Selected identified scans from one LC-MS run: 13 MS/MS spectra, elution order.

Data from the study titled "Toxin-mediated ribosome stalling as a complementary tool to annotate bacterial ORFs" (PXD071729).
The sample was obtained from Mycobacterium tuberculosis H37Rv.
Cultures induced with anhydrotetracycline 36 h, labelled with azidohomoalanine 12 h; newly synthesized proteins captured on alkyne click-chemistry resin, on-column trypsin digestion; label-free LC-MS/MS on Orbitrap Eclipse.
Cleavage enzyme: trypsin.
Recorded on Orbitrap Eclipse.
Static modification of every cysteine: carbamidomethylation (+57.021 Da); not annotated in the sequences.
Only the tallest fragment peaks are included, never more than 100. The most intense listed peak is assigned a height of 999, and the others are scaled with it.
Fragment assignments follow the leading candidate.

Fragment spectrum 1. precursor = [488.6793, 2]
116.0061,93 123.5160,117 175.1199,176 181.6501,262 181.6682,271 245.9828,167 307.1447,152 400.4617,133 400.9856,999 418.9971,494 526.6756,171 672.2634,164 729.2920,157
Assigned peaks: 307.14: y2 +CK, 672.26: y5 +YSD, 729.29: y6 +G
What it could be:
- SCGYSDCK, probability 90%
Modified residues: only the fixed ones; Share of listed intensity explained: 14%; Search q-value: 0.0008; From protein: Protein Rv1269c (Rv1269c, P9WM45); Protein's organism: Mycobacterium tuberculosis

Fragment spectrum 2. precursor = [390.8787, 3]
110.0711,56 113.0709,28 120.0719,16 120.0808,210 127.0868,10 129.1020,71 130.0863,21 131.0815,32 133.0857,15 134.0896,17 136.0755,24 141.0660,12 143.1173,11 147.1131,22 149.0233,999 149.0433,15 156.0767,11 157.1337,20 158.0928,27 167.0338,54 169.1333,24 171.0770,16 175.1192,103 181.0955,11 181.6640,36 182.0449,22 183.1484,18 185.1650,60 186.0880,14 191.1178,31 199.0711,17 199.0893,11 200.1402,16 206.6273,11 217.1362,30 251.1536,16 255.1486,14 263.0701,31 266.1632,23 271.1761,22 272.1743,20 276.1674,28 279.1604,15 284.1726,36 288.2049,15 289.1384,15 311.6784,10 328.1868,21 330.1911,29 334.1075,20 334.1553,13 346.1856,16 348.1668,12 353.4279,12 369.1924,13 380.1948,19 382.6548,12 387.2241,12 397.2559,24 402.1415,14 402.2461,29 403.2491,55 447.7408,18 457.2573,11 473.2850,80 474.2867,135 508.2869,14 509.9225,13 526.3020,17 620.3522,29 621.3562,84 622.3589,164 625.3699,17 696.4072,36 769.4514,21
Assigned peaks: 147.11: y1 +K, 284.17: y2 +H, 397.26: y3 +L, 526.30: y4 +E, 625.37: y5 +V, 696.41: y6 +A, 328.19: b3 +LVD, 129.10: y1-18, 130.09: y1-17, 266.16: y2-18, 508.29: y4-18, 185.17: a2, 110.07: H immonium
What it could be:
- LVDM[+15.9949]AVELHK, probability 90%
Modified residues: oxidation on M4; Share of listed intensity explained: 13%; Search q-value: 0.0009; From protein: Acyl-CoA dehydrogenase FadE7 (fadE7, P95208); Protein's organism: Mycobacterium tuberculosis

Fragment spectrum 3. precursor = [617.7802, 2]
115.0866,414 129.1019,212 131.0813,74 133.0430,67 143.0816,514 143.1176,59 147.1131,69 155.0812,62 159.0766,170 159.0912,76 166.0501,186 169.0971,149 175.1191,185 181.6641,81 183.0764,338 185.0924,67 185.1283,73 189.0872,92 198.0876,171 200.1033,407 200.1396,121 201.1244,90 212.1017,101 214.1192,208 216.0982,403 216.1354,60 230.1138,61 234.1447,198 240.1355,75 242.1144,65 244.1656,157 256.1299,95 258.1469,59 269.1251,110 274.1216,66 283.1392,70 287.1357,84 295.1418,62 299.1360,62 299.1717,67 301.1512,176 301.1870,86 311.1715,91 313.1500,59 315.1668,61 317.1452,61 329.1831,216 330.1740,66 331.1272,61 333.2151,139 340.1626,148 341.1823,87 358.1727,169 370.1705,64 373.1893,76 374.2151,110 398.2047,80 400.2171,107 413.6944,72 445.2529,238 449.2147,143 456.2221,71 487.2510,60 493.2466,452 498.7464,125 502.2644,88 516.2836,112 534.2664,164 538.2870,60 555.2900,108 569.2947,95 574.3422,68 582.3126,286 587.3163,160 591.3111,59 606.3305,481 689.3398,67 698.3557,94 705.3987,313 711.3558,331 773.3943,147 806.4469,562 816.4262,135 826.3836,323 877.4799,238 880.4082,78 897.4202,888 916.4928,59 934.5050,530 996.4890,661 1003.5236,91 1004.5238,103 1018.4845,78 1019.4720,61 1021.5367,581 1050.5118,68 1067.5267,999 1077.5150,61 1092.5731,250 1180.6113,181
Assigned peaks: 147.11: y1 +K, 244.17: y2 +P, 516.28: y6, 587.32: y7 +A, 773.39: y8 +W, 1018.48: y11 +GGM, 331.13: b4, 129.10: y1-18, 189.09: a2, 159.09: W immonium
What it could be:
- DTGGMWAGAGSPK, probability 90%
Modified residues: none; Share of listed intensity explained: 7%; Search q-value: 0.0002; From protein: Possible lipoprotein LprO (lprO, O07423); Protein's organism: Mycobacterium tuberculosis
Probably co-isolated: AAASGATVLCVSK/2 at m/z 617.83, with 143.08: b2, 214.12: b3, 234.14: y2, 301.15: b4, 333.22: y3, 358.17: b5, 493.25: y4, 606.33: y5, 705.40: y6, 806.45: y7, 877.48: y8, 934.51: y9, 1021.54: y10, 1092.57: y11

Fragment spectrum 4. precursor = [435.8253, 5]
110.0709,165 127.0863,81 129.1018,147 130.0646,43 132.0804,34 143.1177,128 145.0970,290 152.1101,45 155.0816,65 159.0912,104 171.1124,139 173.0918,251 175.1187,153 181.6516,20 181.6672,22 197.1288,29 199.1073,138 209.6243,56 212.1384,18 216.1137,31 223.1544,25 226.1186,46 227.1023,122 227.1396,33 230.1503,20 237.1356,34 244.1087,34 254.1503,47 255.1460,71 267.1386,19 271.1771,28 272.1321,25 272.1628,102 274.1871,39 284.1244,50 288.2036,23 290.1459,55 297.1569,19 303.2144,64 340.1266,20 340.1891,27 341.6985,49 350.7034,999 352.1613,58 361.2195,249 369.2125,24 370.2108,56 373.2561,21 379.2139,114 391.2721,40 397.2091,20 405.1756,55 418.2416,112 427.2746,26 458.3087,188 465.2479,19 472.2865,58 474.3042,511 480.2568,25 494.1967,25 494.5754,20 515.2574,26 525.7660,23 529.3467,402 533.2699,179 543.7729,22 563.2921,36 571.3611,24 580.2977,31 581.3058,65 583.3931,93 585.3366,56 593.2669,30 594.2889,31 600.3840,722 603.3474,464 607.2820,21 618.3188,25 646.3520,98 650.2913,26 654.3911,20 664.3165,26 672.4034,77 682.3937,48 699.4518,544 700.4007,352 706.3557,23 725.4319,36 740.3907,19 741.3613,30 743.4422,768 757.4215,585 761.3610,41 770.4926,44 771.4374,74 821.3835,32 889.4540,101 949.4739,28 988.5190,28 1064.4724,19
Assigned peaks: 303.21: y2 +RK, 152.11: y2(2+), 418.24: y3 +D, 209.62: y3(2+), 533.27: y4 +D, 267.14: y4(2+), 646.35: y5 +L, 889.45: y7 +GW, 297.16: y7(3+), 988.52: y8 +V, 563.29: y9(2+) +H, 664.32: y11(2+) +SD, 741.36: y13(2+) +GP, 494.58: y13(3+), 230.15: b2 +TK, 173.09: b3(2+) +D, 581.31: b5 +VH, 525.77: b10(2+), 594.29: b11(2+) +H, 129.10: y1-18, 515.26: y4-18, 212.14: b2-18, 110.07: H immonium, 159.09: W immonium
What it could be:
- TKDVHIGPSDHVGWLDDRK, probability 90%
Modified residues: none; Share of listed intensity explained: 16%; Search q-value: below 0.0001; From protein: Inositol-3-phosphate synthase (ino1, P9WKI1); Protein's organism: Mycobacterium tuberculosis
Probably co-isolated: LGPELSVR/2 at m/z 435.76, with 171.11: b2, 175.12: y1, 274.19: y2, 361.22: y3, 397.21: b4, 474.30: y4, 603.35: y5, 700.40: y6, 757.42: y7

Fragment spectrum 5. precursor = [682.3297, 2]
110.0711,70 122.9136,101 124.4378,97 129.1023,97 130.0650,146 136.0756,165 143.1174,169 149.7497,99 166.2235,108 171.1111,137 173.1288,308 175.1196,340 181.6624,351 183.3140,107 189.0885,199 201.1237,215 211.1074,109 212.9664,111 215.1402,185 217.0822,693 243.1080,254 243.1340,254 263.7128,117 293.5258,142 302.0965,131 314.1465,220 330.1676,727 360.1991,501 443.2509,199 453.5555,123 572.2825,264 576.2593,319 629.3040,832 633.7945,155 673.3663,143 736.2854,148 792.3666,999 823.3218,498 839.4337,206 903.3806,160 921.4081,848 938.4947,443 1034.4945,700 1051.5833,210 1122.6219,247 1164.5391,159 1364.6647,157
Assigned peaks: 175.12: y1 +R, 360.20: y3 +GQ, 629.30: y6 +GPD, 921.41: y8 +EY, 1034.49: y9 +L, 217.08: b2 +SE, 330.17: b3 +I, 443.25: b4 +L, 189.09: a2, 215.14: int. EI-28, 243.13: int. EI, 136.08: Y immonium
What it could be:
- SEILEYGPDGQR, probability 99%
Modified residues: none; Share of listed intensity explained: 44%; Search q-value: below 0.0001; From protein: XshC-Cox1 family protein (Rv0376c, O53711); Protein's organism: Mycobacterium tuberculosis
Probably co-isolated: NQAIVVETTAYR/2 at m/z 682.86, with 243.11: b2, 314.15: b3, 938.49: y8, 1051.58: y9, 1122.62: y10

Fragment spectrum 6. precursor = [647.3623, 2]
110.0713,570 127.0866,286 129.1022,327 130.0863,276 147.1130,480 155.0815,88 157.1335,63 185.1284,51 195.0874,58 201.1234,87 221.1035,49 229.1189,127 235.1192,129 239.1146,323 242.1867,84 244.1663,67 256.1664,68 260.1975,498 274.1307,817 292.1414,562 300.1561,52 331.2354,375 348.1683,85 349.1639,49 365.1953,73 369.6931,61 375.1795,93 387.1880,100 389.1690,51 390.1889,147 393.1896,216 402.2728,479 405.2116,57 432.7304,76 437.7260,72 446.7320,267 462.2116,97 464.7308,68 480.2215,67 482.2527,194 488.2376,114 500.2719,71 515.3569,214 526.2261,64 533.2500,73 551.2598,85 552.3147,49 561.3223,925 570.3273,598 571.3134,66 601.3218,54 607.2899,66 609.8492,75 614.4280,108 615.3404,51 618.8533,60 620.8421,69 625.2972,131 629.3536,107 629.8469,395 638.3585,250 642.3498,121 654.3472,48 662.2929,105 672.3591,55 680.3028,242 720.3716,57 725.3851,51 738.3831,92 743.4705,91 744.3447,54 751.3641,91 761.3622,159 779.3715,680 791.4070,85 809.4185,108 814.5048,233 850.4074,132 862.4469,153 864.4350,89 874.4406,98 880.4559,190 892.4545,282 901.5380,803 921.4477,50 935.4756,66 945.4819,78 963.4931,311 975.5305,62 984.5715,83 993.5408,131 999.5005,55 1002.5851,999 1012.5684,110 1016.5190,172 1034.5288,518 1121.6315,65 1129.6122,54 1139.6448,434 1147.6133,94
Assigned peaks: 147.11: y1 +K, 260.20: y2 +L, 331.24: y3 +A, 402.27: y4 +A, 515.36: y5 +I, 614.43: y6 +V, 743.47: y7 +E, 814.50: y8 +A, 901.54: y9 +S, 1002.59: y10 +T, 1139.64: y11 +H, 570.33: y11(2+), 618.85: y12(2+) +P, 155.08: b2 +GP, 292.14: b3 +H, 393.19: b4 +T, 480.22: b5 +S, 551.26: b6 +A, 680.30: b7 +E, 779.37: b8 +V, 390.19: b8(2+), 892.45: b9 +I, 446.73: b9(2+), 963.49: b10 +A, 482.25: b10(2+), 1034.53: b11 +A, 1147.61: b12 +L, 129.10: y1-18, 130.09: y1-17, 242.19: y2-18, 984.57: y10-18, 1121.63: y11-18, 561.32: y11-18(2+), 609.85: y12-18(2+), 274.13: b3-18, 375.18: b4-18, 462.21: b5-18, 533.25: b6-18, 662.29: b7-18, 761.36: b8-18, 874.44: b9-18, 437.73: b9-18(2+), 945.48: b10-18, 1016.52: b11-18, 1129.61: b12-18, 127.09: a2, 365.20: a4, 638.36: precursor-18(2+), 157.13: int. IA-28, 185.13: int. IA, 201.12: int. EV-28, 221.10: int. HT-18, 229.12: int. EV, 235.12: int. PH, 239.11: int. HT, 256.17: int. IAA, 300.16: int. AEV, 387.19: int. SAEV, 389.17: int. TSAE, 110.07: H immonium
What it could be:
- GPHTSAEVIAALK, probability 99%
Modified residues: none; Share of listed intensity explained: 81%; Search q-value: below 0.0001; From protein: Nucleoid-associated protein EspR (espR, P9WJB7); Protein's organism: Mycobacterium tuberculosis

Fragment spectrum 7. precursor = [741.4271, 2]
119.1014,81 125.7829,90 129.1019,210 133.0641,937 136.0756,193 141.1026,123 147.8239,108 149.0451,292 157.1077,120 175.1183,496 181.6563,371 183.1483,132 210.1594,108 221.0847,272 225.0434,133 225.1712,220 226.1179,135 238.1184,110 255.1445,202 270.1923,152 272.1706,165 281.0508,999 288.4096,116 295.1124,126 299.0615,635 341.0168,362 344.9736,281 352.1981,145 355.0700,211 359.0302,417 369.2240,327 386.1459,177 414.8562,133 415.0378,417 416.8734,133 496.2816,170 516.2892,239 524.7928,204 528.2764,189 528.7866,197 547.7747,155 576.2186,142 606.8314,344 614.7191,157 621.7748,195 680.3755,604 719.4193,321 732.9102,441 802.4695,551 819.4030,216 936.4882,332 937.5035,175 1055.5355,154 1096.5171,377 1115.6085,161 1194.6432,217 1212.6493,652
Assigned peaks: 175.12: y1 +R, 802.47: y7, 1115.61: y10 +PTD, 1212.65: y11 +P, 606.83: y11(2+), 270.19: b2 +RL, 680.38: b6, 1194.64: b11, 157.11: y1-18, 524.79: b10-18(2+), 732.91: precursor-17(2+)
What it could be:
- RLPPTDLTTAQLR, probability 90%
Modified residues: none; Share of listed intensity explained: 26%; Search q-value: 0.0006; From protein: ESX-1 secretion system protein EccCb1 (eccCb1, P9WNB1); Protein's organism: Mycobacterium tuberculosis

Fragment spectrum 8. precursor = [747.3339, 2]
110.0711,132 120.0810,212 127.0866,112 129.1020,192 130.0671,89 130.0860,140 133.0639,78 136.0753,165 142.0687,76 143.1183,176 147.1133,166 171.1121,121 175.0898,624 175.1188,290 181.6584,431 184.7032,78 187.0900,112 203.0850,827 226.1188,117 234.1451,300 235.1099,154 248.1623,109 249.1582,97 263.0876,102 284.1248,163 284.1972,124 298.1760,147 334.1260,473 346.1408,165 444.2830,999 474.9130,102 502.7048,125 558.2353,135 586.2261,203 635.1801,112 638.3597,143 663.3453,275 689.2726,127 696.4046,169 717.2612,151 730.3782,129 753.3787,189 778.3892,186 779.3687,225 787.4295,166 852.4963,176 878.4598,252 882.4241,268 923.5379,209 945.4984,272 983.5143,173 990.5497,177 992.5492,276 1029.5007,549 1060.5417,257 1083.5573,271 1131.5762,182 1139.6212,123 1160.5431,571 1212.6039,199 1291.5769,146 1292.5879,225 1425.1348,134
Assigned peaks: 147.11: y1 +K, 234.15: y2 +S, 444.28: y4 +PL, 638.36: y6 +GH, 753.38: y7 +D, 882.42: y8 +E, 1029.50: y9 +F, 1160.54: y10 +M, 1291.58: y11 +M, 203.09: b2 +MA, 334.13: b3 +M, 129.10: y1-18, 130.09: y1-17, 175.09: a2, 263.09: int. MM, 298.18: int. PLS, 110.07: H immonium, 120.08: F immonium, 1292.59: y11 iso1
What it could be:
- MAMMFEDGHPLSK, probability 99%
Modified residues: none; Share of listed intensity explained: 46%; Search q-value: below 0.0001; From protein: Cell division protein SepF (sepF, P9WGJ5); Protein's organism: Mycobacterium tuberculosis

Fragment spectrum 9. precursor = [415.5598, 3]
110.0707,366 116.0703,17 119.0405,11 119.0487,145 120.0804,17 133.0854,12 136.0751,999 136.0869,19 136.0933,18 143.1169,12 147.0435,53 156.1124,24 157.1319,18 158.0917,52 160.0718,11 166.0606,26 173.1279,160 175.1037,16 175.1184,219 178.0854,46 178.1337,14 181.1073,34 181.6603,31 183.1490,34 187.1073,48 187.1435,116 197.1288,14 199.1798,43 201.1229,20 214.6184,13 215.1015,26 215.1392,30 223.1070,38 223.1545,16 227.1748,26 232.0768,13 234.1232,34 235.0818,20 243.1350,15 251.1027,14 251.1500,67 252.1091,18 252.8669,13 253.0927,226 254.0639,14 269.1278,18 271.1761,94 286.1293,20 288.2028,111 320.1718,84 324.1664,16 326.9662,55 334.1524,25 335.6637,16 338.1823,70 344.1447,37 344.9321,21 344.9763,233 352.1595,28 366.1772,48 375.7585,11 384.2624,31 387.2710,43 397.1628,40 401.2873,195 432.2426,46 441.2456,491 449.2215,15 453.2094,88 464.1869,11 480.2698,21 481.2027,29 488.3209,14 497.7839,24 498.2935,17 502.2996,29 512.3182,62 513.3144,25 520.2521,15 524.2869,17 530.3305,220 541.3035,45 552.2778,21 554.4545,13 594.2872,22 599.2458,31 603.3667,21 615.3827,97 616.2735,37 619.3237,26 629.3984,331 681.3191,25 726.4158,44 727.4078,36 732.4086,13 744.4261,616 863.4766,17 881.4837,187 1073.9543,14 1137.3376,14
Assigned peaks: 175.12: y1 +R, 288.20: y2 +L, 401.29: y3 +L, 530.33: y4 +E, 629.40: y5 +V, 744.43: y6 +D, 881.48: y7 +H, 441.25: y7(2+), 497.78: y8(2+) +L, 541.30: y9(2+) +S, 251.10: b2 +YS, 616.27: b5 +LHD, 158.09: y1-17, 271.18: y2-17, 136.09: y2-17(2+), 384.26: y3-17, 512.32: y4-18, 726.42: y6-18, 863.48: y7-18, 432.24: y7-18(2+), 223.11: a2, 173.13: int. SL-28, 187.11: int. DV-28, 199.18: int. LL-28, 201.12: int. SL, 215.10: int. DV, 215.14: int. EL-28, 223.15: int. LH-28, 227.17: int. LL, 243.14: int. EL, 251.15: int. LH, 253.09: int. HD, 320.17: int. SLH-18, 338.18: int. SLH, 344.14: int. DVE, 352.16: int. HDV, 366.18: int. LHD, 453.21: int. SLHD, 481.20: int. HDVE, 110.07: H immonium, 136.08: Y immonium
What it could be:
- YSLHDVELLR, probability 99%
Modified residues: none; Share of listed intensity explained: 75%; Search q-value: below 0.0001; From protein: Probable heat shock protein transcriptional repressor HspR (MerR family) (hspR, O06302); Protein's organism: Mycobacterium tuberculosis

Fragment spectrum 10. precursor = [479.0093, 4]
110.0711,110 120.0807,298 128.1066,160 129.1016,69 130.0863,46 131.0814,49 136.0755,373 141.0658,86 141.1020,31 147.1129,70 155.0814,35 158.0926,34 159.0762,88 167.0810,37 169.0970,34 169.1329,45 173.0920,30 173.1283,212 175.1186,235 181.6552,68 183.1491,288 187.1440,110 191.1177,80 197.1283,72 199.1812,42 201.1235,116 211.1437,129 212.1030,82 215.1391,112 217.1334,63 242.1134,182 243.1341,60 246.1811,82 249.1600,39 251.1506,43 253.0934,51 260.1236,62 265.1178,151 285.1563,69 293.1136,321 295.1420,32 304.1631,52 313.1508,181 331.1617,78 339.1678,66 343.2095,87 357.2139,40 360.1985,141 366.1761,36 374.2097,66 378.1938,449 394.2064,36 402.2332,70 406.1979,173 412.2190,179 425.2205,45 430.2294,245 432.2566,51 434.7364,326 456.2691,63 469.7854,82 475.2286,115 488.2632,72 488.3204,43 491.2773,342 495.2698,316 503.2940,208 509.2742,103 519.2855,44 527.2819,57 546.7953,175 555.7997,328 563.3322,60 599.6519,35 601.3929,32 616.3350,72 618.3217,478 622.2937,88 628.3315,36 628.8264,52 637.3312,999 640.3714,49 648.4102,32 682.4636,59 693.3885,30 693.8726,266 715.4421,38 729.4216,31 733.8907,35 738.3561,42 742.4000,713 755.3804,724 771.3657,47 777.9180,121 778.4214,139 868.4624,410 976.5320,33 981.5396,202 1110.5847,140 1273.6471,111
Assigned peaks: 175.12: y1 +R, 304.16: y2 +E, 432.26: y3 +K, 503.29: y4 +A, 618.32: y5 +D, 755.38: y6 +H, 378.19: y6(2+), 868.46: y7 +L, 434.74: y7(2+), 981.54: y8 +I, 491.28: y8(2+), 1110.58: y9 +E, 555.80: y9(2+), 1273.65: y10 +Y, 637.33: y10(2+), 425.22: y10(3+), 693.87: y11(2+) +I, 742.40: y12(2+) +P, 495.27: y12(3+), 777.92: y13(2+) +A, 201.12: b2 +VT, 430.23: b5 +GTA, 527.28: b6 +P, 640.37: b7 +I, 158.09: y1-17, 738.36: y6-17, 546.80: y9-18(2+), 628.33: y10-18(2+), 733.89: y12-17(2+), 412.22: b5-18, 509.27: b6-18, 173.13: a2, 402.23: a5, 131.08: int. TG-28, 141.07: int. TG-18, 141.10: int. AP-28, 155.08: int. TA-18, 159.08: int. TG, 169.10: int. AP, 173.09: int. TA, 183.15: int. PI-28, 211.14: int. PI, 215.14: int. EI-28, 242.11: int. TGT-18, 243.13: int. EI, 251.15: int. LH, 253.09: int. HD, 260.12: int. TGT, 265.12: int. YE-28, 293.11: int. YE, 331.16: int. TGTA, 366.18: int. LHD, 374.21: int. PIY, 406.20: int. IYE, 519.29: int. IYEI, 616.34: int. PIYEI, 729.42: int. PIYEIL, 110.07: H immonium, 136.08: Y immonium, 778.42: y13(2+) iso1
What it could be:
- VTGTAPIYEILHDAKER, probability 99%
Modified residues: none; Share of listed intensity explained: 79%; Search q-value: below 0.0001; From protein: Universal stress protein Rv1636 (Rv1636, P9WFC9); Protein's organism: Mycobacterium tuberculosis

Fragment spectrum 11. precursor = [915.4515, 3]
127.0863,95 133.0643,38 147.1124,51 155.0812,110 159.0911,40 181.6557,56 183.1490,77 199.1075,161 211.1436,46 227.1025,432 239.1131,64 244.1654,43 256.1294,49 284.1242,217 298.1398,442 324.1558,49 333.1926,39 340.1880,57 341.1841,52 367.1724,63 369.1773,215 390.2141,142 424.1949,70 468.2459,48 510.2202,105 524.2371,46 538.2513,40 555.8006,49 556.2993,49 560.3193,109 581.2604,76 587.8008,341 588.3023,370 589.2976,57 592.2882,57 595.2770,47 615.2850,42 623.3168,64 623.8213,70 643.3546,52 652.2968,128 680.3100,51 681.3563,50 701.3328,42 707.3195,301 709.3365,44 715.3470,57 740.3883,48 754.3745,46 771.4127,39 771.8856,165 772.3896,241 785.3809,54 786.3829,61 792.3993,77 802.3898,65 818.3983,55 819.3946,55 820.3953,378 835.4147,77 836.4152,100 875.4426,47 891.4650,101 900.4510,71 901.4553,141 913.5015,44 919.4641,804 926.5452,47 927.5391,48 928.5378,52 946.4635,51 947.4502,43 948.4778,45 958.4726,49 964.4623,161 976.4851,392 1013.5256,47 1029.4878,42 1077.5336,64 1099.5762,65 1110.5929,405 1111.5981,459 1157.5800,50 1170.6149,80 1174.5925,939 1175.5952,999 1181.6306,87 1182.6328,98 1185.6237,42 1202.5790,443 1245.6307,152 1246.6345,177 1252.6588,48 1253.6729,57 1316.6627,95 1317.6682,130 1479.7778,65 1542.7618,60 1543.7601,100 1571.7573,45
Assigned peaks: 147.11: y1 +K, 333.19: y2 +W, 390.21: y3 +G, 560.32: y5 +GL, 835.41: y7 +QM[+15.9949], 964.46: y8 +E, 1077.53: y9 +L, 1174.59: y10 +P, 587.80: y10(2+), 1245.63: y11 +A, 623.32: y11(2+), 1316.66: y12 +A, 1542.76: y14 +PE, 771.89: y14(2+), 239.11: b2 +TH, 367.17: b4 +GA, 424.19: b5 +G, 592.29: b7 +PA, 820.40: b9 +DL, 919.46: b10 +V, 976.49: b11 +G, 1202.58: b13 +PE, 643.35: y6-64, 771.41: y7-64, 1110.59: y10-64, 555.80: y10-64(2+), 1181.63: y11-64, 802.39: b9-18, 901.46: b10-18, 958.47: b11-18, 792.40: a9, 891.47: a10, 127.09: int. GP-28, 155.08: int. GP, 183.15: int. PL-28, 199.11: int. PE-28, 211.14: int. PL, 227.10: int. PE, 284.12: int. PAD, 298.14: int. PEA, 324.16: int. PEP, 340.19: int. PLE, 369.18: int. PEAA, 468.25: int. PLEQ, 524.24: int. PEPEA, 595.28: int. PEPEAA, 615.29: int. PLEQM[+15.9949], 159.09: W immonium, 556.30: y10-64(2+) iso1, 588.30: y10(2+) iso1, 623.82: y11(2+) iso1, 772.39: y14(2+) iso1, 1111.60: y10-64 iso1, 1175.60: y10 iso1, 1182.63: y11-64 iso1, 1246.63: y11 iso1, 1317.67: y12 iso1, 1543.76: y14 iso1
What it could be:
- THGAGPADLVGPEPEAAPLEQM[+15.9949]GLGWK, probability 99%
Modified residues: oxidation on M22; Share of listed intensity explained: 80%; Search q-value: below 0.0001; From protein: Catalase-peroxidase (katG, P9WIE5); Protein's organism: Mycobacterium tuberculosis

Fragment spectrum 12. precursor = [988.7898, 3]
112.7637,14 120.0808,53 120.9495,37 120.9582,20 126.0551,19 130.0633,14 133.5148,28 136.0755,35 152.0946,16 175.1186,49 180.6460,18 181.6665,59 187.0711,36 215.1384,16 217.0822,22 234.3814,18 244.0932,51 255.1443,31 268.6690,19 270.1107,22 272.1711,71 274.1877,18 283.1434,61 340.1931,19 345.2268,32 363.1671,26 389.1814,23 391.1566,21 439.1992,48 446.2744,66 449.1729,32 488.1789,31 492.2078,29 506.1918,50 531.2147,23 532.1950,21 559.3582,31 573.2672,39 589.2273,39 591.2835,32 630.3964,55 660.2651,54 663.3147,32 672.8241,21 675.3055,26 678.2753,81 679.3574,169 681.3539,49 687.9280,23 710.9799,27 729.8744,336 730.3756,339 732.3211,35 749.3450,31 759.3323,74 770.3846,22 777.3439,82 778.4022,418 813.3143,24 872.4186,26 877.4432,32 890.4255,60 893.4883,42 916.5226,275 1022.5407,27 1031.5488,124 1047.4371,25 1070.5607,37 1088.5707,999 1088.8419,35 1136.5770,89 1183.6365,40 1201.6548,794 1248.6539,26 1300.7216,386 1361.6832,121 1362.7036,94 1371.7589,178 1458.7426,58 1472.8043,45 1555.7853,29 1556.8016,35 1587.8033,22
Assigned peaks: 175.12: y1 +R, 272.17: y2 +P, 679.36: y5 +PFY, 893.49: y7 +LT, 1022.54: y8 +E, 1136.58: y9 +N, 1361.68: y11 +PQ, 681.35: y11(2+), 1458.74: y12 +P, 729.87: y12(2+), 1555.79: y13 +P, 778.40: y13(2+), 439.20: b3 +FYQ, 255.14: y2-17, 672.82: y11-17(2+), 877.44: y16-17(2+), 283.14: a2, 363.17: int. YQA, 663.31: int. PPPQNE, 120.08: F immonium, 136.08: Y immonium, 730.38: y12(2+) iso1, 1556.80: y13 iso1
What it could be:
- FYQASSSEM[+15.9949]FGASPPPQNELTPFYPR, probability 90%
Modified residues: oxidation on M9; Share of listed intensity explained: 32%; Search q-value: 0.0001; From protein: GDP-mannose 4,6-dehydratase (gmdA, P71790); Protein's organism: Mycobacterium tuberculosis
Probably co-isolated: GEGFDTAVIGDGTQALTAVR/2 at m/z 989.50, with 187.07: b2, 244.09: b3, 274.19: y2, 345.23: y3, 446.27: y4, 506.19: b5, 559.36: y5, 630.40: y6, 678.28: b7, 777.34: b8, 890.43: b9, 916.52: y9, 1031.55: y10, 1088.57: y11, 1201.65: y12, 1300.72: y13, 1371.76: y14, 1472.80: y15

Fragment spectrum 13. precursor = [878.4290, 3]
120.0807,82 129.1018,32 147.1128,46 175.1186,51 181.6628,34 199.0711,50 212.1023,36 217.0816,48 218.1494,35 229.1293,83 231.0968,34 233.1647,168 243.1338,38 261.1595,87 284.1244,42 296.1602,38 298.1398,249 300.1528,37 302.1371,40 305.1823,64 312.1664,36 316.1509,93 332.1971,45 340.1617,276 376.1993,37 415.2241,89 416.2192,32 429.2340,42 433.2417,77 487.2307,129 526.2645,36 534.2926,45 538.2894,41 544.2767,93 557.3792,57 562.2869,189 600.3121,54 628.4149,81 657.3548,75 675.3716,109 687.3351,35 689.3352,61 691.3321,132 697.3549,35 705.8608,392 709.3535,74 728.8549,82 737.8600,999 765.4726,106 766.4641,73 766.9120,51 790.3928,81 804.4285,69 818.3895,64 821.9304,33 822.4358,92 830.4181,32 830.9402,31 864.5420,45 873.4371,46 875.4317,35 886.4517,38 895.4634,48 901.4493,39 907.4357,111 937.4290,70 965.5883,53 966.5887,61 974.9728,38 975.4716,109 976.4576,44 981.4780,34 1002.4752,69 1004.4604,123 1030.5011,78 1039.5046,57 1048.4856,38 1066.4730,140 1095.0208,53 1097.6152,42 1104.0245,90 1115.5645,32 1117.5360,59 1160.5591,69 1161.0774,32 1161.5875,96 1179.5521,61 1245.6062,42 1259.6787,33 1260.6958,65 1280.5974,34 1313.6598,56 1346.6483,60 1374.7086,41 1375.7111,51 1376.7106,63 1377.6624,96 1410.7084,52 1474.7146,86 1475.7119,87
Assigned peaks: 175.12: y1 +R, 557.38: y5, 628.41: y6 +A, 765.47: y7 +H, 864.54: y8 +V, 965.59: y9 +T, 1374.71: y12 +DYM, 217.08: b2 +DT, 316.15: b3 +V, 429.23: b4 +I, 199.07: b2-18, 298.14: b3-18, 966.59: y9 iso1, 1375.71: y12 iso1, 1376.71: y12 iso2
What it could be:
- DTVIEQCEQGVDYMTVHAGVLLR, probability 90%
Modified residues: only the fixed ones; Share of listed intensity explained: 14%; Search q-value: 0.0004; From protein: Phosphomethylpyrimidine synthase (thiC, P9WG79); Protein's organism: Mycobacterium tuberculosis
Probably co-isolated: FIATEIFPGGQPPTIEM[+15.9949]VEEQSAK/3 at m/z 879.10, with 147.11: y1, 218.15: y2, 261.16: b2, 305.18: y3, 332.20: b3, 433.24: b4, 562.29: b5, 675.37: b6, 790.39: y7, 822.44: b7, 937.43: y8, 1066.47: y9, 1161.59: b11, 1179.55: y10, 1280.60: y11, 1377.66: y12, 1474.71: y13